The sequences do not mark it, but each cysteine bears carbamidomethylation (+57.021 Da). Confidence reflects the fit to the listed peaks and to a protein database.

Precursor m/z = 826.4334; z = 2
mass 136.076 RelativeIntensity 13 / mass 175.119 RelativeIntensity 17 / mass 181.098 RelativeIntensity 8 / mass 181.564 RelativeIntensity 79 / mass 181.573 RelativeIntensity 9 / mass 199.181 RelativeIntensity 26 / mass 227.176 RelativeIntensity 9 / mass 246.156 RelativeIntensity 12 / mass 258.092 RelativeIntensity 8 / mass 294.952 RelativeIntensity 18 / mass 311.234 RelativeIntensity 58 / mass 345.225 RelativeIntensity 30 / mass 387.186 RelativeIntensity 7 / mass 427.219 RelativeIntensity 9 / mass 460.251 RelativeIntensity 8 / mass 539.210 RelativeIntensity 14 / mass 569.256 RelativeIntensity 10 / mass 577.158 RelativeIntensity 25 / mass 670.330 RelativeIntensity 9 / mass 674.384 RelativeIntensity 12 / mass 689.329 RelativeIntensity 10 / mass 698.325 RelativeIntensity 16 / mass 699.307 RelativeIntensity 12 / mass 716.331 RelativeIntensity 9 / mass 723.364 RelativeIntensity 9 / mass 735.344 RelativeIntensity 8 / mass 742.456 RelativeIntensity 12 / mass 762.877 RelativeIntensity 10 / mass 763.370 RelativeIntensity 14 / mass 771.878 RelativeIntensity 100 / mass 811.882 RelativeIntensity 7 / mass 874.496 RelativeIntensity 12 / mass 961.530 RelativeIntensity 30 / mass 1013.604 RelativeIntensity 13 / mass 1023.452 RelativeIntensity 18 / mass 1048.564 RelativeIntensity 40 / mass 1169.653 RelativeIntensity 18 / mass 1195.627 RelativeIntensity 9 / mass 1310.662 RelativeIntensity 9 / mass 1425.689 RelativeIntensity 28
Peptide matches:
* LLDDFSSSLTIDK(ac)R (99%)
Modifications: acetylation on K13
Calculated mass: 1650.8465 Da
Share of listed intensity explained: 30%
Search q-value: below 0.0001
Organism: Saccharomyces cerevisiae
Observed mass: 1650.852 Da
Assigned peaks: {"y9": 1048.564, "y2": 345.225, "y8": 961.530, "y12": 1425.689, "a2": 199.181, "y1": 175.119, "y7": 874.496, "y5": 674.384, "b2": 227.176, "y10": 1195.627, "y11": 1310.662, "y3": 460.251}

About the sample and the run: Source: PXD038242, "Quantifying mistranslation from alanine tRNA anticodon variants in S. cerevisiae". Taxon: Saccharomyces cerevisiae. Experimental condition: material: cells; medium: medium lacking leucine and uracil. Enzymatic digestion was performed using trypsin. Instrument: Orbitrap Eclipse; fragmentation: HCD.